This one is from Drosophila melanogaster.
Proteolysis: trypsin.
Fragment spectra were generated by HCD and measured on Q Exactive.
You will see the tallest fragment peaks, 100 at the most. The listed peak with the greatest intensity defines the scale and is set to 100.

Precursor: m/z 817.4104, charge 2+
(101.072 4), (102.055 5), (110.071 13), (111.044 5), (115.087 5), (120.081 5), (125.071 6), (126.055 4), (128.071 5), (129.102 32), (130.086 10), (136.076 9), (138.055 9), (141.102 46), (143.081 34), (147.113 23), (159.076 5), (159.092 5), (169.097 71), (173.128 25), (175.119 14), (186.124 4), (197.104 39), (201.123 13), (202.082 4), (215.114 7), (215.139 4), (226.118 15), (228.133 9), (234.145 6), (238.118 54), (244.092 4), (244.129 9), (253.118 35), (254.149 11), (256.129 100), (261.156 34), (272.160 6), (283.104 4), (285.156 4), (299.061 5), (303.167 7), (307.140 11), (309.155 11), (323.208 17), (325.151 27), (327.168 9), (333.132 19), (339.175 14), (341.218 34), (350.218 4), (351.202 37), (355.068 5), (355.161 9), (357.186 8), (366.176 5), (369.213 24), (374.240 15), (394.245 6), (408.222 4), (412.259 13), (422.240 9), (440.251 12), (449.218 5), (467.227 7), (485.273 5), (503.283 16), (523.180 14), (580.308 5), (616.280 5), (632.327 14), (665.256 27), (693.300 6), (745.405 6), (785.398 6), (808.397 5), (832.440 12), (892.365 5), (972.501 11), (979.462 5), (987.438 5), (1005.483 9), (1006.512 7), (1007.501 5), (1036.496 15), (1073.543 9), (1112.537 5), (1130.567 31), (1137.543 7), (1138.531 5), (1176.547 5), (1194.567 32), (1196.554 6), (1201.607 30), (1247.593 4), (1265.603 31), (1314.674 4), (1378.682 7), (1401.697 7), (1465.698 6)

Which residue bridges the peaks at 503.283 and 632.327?
Observed 129.044, residue mass 129.043, matched to glutamate (E).

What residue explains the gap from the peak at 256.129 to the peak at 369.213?
Observed 113.084, residue mass 113.084, matched to leucine or isoleucine (L/I).

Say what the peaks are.
E immonium at 102.055; y1-H2O at 129.102; y1-NH3 at 130.086; a2 at 141.102; y1 at 147.113; internal AS at 159.076; b2 at 169.097; internal SI-CO at 173.128; internal SI at 201.123; a3 at 228.133; b3-H2O at 238.118; y2-NH3 at 244.129; internal ASI-H2O at 254.149; b3 at 256.129; y2 at 261.156; internal ASI at 272.160; a4 at 341.218; b4-H2O at 351.202; b4 at 369.213; y3 at 374.240; b5-H2O at 422.240; b5 at 440.251; y4-H2O at 485.273; y4 at 503.283; b7-H2O at 580.308; y5 at 632.327; y6 at 745.405; parent-H2O++ at 808.397; y7 at 832.440; y9-CH4SO at 972.501; y9 at 1036.496; y10-CH4SO at 1073.543; y11-CH4SO at 1130.567; y10 at 1137.543; y11-H2O at 1176.547; y11 at 1194.567; y12-CH4SO at 1201.607; y12-H2O at 1247.593; y12 at 1265.603; y13 at 1378.682

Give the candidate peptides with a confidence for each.
PASIAGTGM(+15.99)SLEEINK - near certain, 99%